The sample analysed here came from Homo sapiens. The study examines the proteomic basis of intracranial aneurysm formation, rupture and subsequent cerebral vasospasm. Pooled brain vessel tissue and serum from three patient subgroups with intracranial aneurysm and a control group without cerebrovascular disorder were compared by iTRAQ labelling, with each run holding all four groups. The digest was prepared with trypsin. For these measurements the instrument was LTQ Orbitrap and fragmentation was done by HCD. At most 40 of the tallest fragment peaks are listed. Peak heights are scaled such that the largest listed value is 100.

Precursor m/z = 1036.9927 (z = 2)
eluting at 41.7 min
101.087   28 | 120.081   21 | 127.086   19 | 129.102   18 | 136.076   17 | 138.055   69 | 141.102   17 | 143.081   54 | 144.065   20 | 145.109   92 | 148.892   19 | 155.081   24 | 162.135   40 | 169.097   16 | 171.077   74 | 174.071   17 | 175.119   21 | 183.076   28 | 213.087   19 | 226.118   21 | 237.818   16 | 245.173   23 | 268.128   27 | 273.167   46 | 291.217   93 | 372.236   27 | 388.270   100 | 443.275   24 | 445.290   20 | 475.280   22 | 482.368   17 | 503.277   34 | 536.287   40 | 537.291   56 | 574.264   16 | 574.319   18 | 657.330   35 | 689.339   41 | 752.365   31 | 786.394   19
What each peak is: imm(Y) = 136.076, intact tag = 145.109, y1 = 175.119, a1 = 245.173, b1 = 273.167, b2 = 372.236, a3 = 475.280, b3 = 503.277, b4 = 574.319, b5 = 689.339, y7 = 752.365
Peptide: (+144.10)-QVMADSGPIYDQTYAGGR
Certainty: 90%
Mods: an iTRAQ 4-plex tag on the N-terminus | Mass error: -2.2 ppm | Neutral mass: 2071.971 Da | Stretches of unproven order: S6-D11, Q12-G17